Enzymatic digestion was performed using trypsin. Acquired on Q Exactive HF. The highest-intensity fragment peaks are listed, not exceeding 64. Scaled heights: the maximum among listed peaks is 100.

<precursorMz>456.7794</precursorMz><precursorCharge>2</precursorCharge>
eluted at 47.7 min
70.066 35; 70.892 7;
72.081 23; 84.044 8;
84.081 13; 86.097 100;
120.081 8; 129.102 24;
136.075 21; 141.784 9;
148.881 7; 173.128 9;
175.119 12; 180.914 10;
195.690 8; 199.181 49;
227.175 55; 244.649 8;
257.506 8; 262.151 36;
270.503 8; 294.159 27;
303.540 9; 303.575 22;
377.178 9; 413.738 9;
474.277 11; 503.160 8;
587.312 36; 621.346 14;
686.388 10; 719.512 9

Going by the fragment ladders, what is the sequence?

The precursor's neutral mass is 911.544 Da, given m/z 456.7794 and charge 2+.

y ions read from the C-terminal end; the starting point is water plus a proton (19.018):
y1 175.119: +156.101 = R
y2 262.151: +87.032 = S
y3 377.178: +115.027 = tentatively D
y5 587.312: +210.134 = perhaps L/I + P (order unknown)
y6 686.388: +99.076 = V
Spacing between the final y ion and MH+: 226.16 = tentatively L/I + L/I

So far the sequence reads [gap 226.16]V[gap 210.134][gap 115.027]SR, with masses in place of the unread parts.

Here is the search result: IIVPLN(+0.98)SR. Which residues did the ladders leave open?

226.16 = II (calculated 226.168)
210.134 = PL (calculated 210.137)
115.027 = N(+0.98) (calculated 115.027)
Peptide mass: 911.544 Da (calculated).

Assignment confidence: high, 98%
Annotation:
  70.066 Imm-P
  72.081 Imm-V
  86.097 Imm-L/I
  175.119 y1
  199.181 a2
  227.175 b2
  262.151 y2
  294.159 y5 2+
  377.178 y3
  587.312 y5
  686.388 y6